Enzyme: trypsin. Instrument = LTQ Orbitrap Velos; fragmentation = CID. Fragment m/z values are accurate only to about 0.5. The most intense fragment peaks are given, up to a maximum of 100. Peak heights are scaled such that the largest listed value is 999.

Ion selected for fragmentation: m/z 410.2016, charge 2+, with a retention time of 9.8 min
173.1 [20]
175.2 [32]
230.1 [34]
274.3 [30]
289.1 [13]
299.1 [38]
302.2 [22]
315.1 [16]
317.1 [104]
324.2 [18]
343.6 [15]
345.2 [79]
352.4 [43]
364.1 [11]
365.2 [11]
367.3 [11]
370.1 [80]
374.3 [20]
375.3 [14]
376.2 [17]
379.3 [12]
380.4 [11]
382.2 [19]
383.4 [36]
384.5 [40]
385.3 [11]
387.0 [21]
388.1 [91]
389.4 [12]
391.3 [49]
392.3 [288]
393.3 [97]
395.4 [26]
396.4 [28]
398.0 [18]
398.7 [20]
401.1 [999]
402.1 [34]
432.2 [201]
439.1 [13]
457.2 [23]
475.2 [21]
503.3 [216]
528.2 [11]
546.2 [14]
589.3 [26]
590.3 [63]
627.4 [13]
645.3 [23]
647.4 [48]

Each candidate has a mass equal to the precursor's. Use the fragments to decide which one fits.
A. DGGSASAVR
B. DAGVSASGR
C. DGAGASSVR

A, which is DGGSASAVR. Matched b and y ions by option: 16 for A, 6 for B and 9 for C.

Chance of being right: 0.99
Fragment assignments:
175.2  y1
230.1  b3
274.3  y2
299.1  b4-H2O
317.1  b4
345.2  y3
370.1  b5-H2O
388.1  b5
401.1  p-H2O 2+
432.2  y4
457.2  b6-H2O
475.2  b6
503.3  y5
590.3  y6
645.3  b8
647.4  y7